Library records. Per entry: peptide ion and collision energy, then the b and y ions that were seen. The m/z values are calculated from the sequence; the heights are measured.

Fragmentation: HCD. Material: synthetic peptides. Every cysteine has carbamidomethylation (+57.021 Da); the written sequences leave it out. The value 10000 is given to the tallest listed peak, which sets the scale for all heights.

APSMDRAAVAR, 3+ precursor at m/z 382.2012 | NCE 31
- m/z = 169.097 | height = 302 | assignment = b2
- m/z = 175.119 | height = 1025 | assignment = y1
- m/z = 246.156 | height = 91 | assignment = y2
- m/z = 322.204 | height = 1440 | assignment = y6 2+
- m/z = 345.224 | height = 222 | assignment = y3
- m/z = 365.171 | height = 51 | assignment = b7 2+
- m/z = 379.717 | height = 514 | assignment = y7 2+
- m/z = 416.262 | height = 312 | assignment = y4
- m/z = 445.237 | height = 1537 | assignment = y8 2+
- m/z = 487.299 | height = 613 | assignment = y5
- m/z = 488.753 | height = 10000 | assignment = y9 2+
- m/z = 537.280 | height = 1989 | assignment = y10 2+
- m/z = 899.440 | height = 57 | assignment = b9

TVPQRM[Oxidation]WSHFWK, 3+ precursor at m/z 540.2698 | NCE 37
- m/z = 147.113 | height = 5117 | assignment = y1
- m/z = 201.123 | height = 6748 | assignment = b2
- m/z = 309.163 | height = 532 | assignment = y4 2+
- m/z = 333.192 | height = 10000 | assignment = y2
- m/z = 480.261 | height = 3965 | assignment = y3
- m/z = 617.319 | height = 1317 | assignment = y4
- m/z = 661.317 | height = 932 | assignment = y9 2+
- m/z = 704.352 | height = 1242 | assignment = y5
- m/z = 709.843 | height = 7593 | assignment = y10 2+

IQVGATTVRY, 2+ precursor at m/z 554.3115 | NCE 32
- m/z = 182.081 | height = 665 | assignment = y1
- m/z = 242.150 | height = 5059 | assignment = b2
- m/z = 338.182 | height = 223 | assignment = y2
- m/z = 341.218 | height = 411 | assignment = b3
- m/z = 398.240 | height = 84 | assignment = b4
- m/z = 437.251 | height = 184 | assignment = y3
- m/z = 497.769 | height = 42 | assignment = y9 2+
- m/z = 538.298 | height = 480 | assignment = y4
- m/z = 639.346 | height = 1252 | assignment = y5
- m/z = 710.383 | height = 690 | assignment = y6
- m/z = 767.405 | height = 6411 | assignment = y7
- m/z = 866.473 | height = 10000 | assignment = y8
- m/z = 994.532 | height = 561 | assignment = y9

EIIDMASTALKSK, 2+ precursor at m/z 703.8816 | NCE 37
- m/z = 147.113 | height = 1340 | assignment = y1
- m/z = 234.145 | height = 3787 | assignment = y2
- m/z = 243.134 | height = 10000 | assignment = b2
- m/z = 362.240 | height = 4385 | assignment = y3
- m/z = 468.763 | height = 515 | assignment = y9 2+
- m/z = 471.245 | height = 1882 | assignment = b4
- m/z = 475.324 | height = 2888 | assignment = y4
- m/z = 546.361 | height = 1703 | assignment = y5
- m/z = 647.409 | height = 2761 | assignment = y6
- m/z = 734.441 | height = 5400 | assignment = y7
- m/z = 805.478 | height = 6401 | assignment = y8
- m/z = 936.518 | height = 4417 | assignment = y9
- m/z = 1051.545 | height = 7007 | assignment = y10
- m/z = 1164.629 | height = 3914 | assignment = y11

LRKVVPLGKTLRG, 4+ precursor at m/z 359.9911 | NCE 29
- m/z = 199.647 | height = 117 | assignment = b3 2+
- m/z = 223.640 | height = 325 | assignment = y4 2+
- m/z = 232.140 | height = 404 | assignment = y2
- m/z = 249.182 | height = 1562 | assignment = b4 2+
- m/z = 270.192 | height = 556 | assignment = b2
- m/z = 281.180 | height = 1920 | assignment = y8 3+
- m/z = 287.687 | height = 298 | assignment = y5 2+
- m/z = 298.716 | height = 1581 | assignment = b5 2+
- m/z = 316.198 | height = 782 | assignment = y6 2+
- m/z = 345.224 | height = 1825 | assignment = y3
- m/z = 347.242 | height = 486 | assignment = b6 2+
- m/z = 372.740 | height = 2415 | assignment = y7 2+
- m/z = 398.287 | height = 2413 | assignment = b3
- m/z = 403.784 | height = 67 | assignment = b7 2+
- m/z = 421.266 | height = 10000 | assignment = y8 2+
- m/z = 432.295 | height = 159 | assignment = b8 2+
- m/z = 441.958 | height = 204 | assignment = y12 3+
- m/z = 446.272 | height = 3855 | assignment = y4
- m/z = 470.801 | height = 656 | assignment = y9 2+
- m/z = 496.342 | height = 238 | assignment = b9 2+
- m/z = 497.356 | height = 2676 | assignment = b4
- m/z = 574.367 | height = 634 | assignment = y5
- m/z = 596.424 | height = 1326 | assignment = b5
- m/z = 631.389 | height = 6338 | assignment = y6
- m/z = 744.473 | height = 2305 | assignment = y7
- m/z = 806.561 | height = 90 | assignment = b7
- m/z = 841.525 | height = 107 | assignment = y8
- m/z = 863.583 | height = 106 | assignment = b8

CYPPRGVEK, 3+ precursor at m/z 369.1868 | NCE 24
- m/z = 147.113 | height = 573 | assignment = y1
- m/z = 276.155 | height = 78 | assignment = y2
- m/z = 324.101 | height = 461 | assignment = b2
- m/z = 343.203 | height = 887 | assignment = y6 2+
- m/z = 391.730 | height = 10000 | assignment = y7 2+
- m/z = 473.261 | height = 724 | assignment = y8 2+
- m/z = 480.224 | height = 95 | assignment = b8 2+
- m/z = 685.399 | height = 1086 | assignment = y6

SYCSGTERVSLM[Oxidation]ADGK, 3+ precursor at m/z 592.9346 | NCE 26
- m/z = 147.113 | height = 76 | assignment = y1
- m/z = 204.134 | height = 490 | assignment = y2
- m/z = 251.103 | height = 1170 | assignment = b2
- m/z = 319.161 | height = 43 | assignment = y3
- m/z = 390.198 | height = 60 | assignment = y4
- m/z = 411.133 | height = 455 | assignment = b3
- m/z = 496.763 | height = 58 | assignment = y9 2+
- m/z = 537.234 | height = 170 | assignment = y5
- m/z = 561.285 | height = 180 | assignment = y10 2+
- m/z = 611.808 | height = 222 | assignment = y11 2+
- m/z = 640.319 | height = 1580 | assignment = y12 2+
- m/z = 650.318 | height = 47 | assignment = y6
- m/z = 683.835 | height = 3982 | assignment = y13 2+
- m/z = 737.350 | height = 74 | assignment = y7
- m/z = 763.851 | height = 10000 | assignment = y14 2+
- m/z = 845.382 | height = 207 | assignment = y15 2+

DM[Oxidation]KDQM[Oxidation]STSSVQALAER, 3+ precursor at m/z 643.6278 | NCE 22
- m/z = 175.119 | height = 476 | assignment = y1
- m/z = 263.070 | height = 479 | assignment = b2
- m/z = 304.162 | height = 885 | assignment = y2
- m/z = 344.193 | height = 1240 | assignment = y6 2+
- m/z = 375.199 | height = 2908 | assignment = y3
- m/z = 391.146 | height = 783 | assignment = b6 2+
- m/z = 393.727 | height = 976 | assignment = y7 2+
- m/z = 434.662 | height = 598 | assignment = b7 2+
- m/z = 437.243 | height = 336 | assignment = y8 2+
- m/z = 480.759 | height = 590 | assignment = y9 2+
- m/z = 485.186 | height = 1661 | assignment = b8 2+
- m/z = 488.283 | height = 3411 | assignment = y4
- m/z = 506.192 | height = 331 | assignment = b4
- m/z = 528.702 | height = 1008 | assignment = b9 2+
- m/z = 531.283 | height = 221 | assignment = y10 2+
- m/z = 559.320 | height = 6050 | assignment = y5
- m/z = 572.218 | height = 1148 | assignment = b10 2+
- m/z = 574.799 | height = 90 | assignment = y11 2+
- m/z = 621.753 | height = 1460 | assignment = b11 2+
- m/z = 634.250 | height = 229 | assignment = b5
- m/z = 648.317 | height = 213 | assignment = y12 2+
- m/z = 685.782 | height = 2406 | assignment = b12 2+
- m/z = 687.378 | height = 10000 | assignment = y6
- m/z = 721.300 | height = 2284 | assignment = b13 2+
- m/z = 777.842 | height = 911 | assignment = b14 2+
- m/z = 781.286 | height = 718 | assignment = b6
- m/z = 786.447 | height = 1914 | assignment = y7
- m/z = 813.361 | height = 248 | assignment = b15 2+
- m/z = 833.907 | height = 768 | assignment = y15 2+
- m/z = 868.318 | height = 405 | assignment = b7
- m/z = 873.479 | height = 1991 | assignment = y8
- m/z = 877.882 | height = 145 | assignment = b16 2+
- m/z = 960.511 | height = 2910 | assignment = y9
- m/z = 969.365 | height = 562 | assignment = b8
- m/z = 1056.397 | height = 396 | assignment = b9
- m/z = 1061.559 | height = 396 | assignment = y10
- m/z = 1143.429 | height = 567 | assignment = b10
- m/z = 1148.591 | height = 356 | assignment = y11
- m/z = 1242.498 | height = 651 | assignment = b11